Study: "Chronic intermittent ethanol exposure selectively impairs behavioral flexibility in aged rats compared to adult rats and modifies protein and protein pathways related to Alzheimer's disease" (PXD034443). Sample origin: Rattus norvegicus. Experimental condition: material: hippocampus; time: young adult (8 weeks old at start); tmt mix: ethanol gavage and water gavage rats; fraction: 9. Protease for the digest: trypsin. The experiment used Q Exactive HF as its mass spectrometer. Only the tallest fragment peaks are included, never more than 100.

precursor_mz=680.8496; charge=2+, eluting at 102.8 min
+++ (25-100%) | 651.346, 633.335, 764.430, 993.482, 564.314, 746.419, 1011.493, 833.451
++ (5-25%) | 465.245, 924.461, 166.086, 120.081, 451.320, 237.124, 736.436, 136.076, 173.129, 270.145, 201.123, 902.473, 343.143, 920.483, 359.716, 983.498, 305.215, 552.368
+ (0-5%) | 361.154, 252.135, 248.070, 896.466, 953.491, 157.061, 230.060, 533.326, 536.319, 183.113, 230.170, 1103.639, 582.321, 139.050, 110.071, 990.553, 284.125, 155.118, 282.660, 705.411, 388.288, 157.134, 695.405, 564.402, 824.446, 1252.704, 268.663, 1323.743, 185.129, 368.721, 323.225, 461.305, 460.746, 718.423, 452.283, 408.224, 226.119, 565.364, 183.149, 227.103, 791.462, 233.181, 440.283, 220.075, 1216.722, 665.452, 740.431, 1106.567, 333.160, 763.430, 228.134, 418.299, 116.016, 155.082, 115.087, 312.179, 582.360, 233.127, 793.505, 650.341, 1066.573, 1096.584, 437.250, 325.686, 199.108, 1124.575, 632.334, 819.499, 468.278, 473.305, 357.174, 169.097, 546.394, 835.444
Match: [+304.2071]-C[+57.0215]VSIC[+57.0215]SLAF
Certainty: 99%
Theoretical neutral mass: 1359.6851 Da | Error: -0.4 ppm | Matched intensity: 71% | Backbone bonds with an ion: 8 of 8 | Taxon: Rattus norvegicus | Observed mass: 1359.685 Da | Termini: one end was not made by the enzyme
Assignments: 166.09 y(1)+, 237.12 y(2)+, 465.25 b(1)+, 564.31 b(2)+, 651.35 b(3)+, 764.43 b(4)+, 924.46 b(5)+, 1011.49 b(6)+, 1124.58 b(7)+, 633.34 b(3)-H2O+, 746.42 b(4)-H2O+, 993.48 b(6)-H2O+, 1106.57 b(7)-H2O+, 437.25 a(1)+, 536.32 a(2)+, 736.44 a(4)+, 896.47 a(5)+, 983.50 a(6)+, 1096.58 a(7)+, 157.13 internal LA-CO, 173.13 internal SI-CO, 183.11 internal SI-H2O, 185.13 internal LA, 201.12 internal SI, 220.08 internal C[+57.0215]S-CO, 230.06 internal C[+57.0215]S-H2O, 248.07 internal C[+57.0215]S, 343.14 internal SIC[+57.0215]-H2O, 361.15 internal SIC[+57.0215], 120.08 immonium F, 305.22 cleaved tag